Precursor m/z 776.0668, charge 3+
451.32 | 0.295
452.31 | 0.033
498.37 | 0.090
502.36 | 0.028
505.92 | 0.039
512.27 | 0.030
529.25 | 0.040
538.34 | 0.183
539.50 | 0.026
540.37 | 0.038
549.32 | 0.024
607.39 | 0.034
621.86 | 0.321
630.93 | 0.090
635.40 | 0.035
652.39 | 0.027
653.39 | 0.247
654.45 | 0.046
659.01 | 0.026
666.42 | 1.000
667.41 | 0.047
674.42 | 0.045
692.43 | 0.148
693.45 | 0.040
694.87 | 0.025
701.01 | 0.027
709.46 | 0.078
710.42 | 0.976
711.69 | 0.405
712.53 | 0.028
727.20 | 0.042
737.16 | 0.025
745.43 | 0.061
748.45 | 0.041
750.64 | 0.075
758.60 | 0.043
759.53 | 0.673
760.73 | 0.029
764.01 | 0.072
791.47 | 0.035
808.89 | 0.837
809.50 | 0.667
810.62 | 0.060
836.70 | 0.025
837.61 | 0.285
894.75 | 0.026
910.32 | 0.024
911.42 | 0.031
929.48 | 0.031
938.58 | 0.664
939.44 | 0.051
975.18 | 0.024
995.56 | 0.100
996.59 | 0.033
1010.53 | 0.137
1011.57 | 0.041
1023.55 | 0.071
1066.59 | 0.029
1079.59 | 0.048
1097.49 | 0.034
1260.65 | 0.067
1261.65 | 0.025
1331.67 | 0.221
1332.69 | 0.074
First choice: (+304.21)-DVNDYVSYAWVGDSK(+304.21)
Probability: 0.99
Formula: C93[13C]14H158N20[15N]4O33; Precursor mass error: +0.5 ppm; Matched intensity: 83%; Bonds covered: 11 of 14; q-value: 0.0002; Protein match: Inositol polyphosphate 5-phosphatase K (INPP5K, Q9BT40); Position in protein: 372-386
Peak identities: 666.42 b9++, 710.42 y4, 808.89 b11++, 759.53 b10++, 809.50 y5, 938.58 b14++, 621.86 b8-H2O++, 451.32 y1, 837.61 b12++, 653.39 y3, 1331.67 b9, 538.34 y2, 692.43 y4-H2O, 1010.53 b6, 995.56 y6, 498.37 y6++, 630.93 b8++, 1332.69 b9 iso1, 1260.65 b8, 810.62 y5 iso1, 1079.59 b7-H2O, 654.45 y3 iso1, 748.45 b4, 1011.57 b6 iso1, 791.47 y5-H2O, 635.40 y3-H2O, 1097.49 b7, 452.31 y1 iso1, 996.59 y6 iso1, 911.42 b5, 1066.59 y7, 659.01 y9++, 539.50 y2 iso1, 1261.65 b8 iso1, 549.32 b7++

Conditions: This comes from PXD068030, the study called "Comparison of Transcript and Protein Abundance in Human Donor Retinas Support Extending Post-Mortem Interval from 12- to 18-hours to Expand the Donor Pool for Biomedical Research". In terms of species, the sample is from Homo sapiens. Recorded for this sample: material: retina (macular punch inferior to fovea); mixed in multiplex: post-mortem interval 12 h and 18 h, 7 donors; fraction: high pH fraction 27% acetonitrile. Enzymatic digestion was performed using trypsin. Instrument: Orbitrap Eclipse (fragmentation by CID). Fragment masses are of low resolution, good to about 0.5 m/z.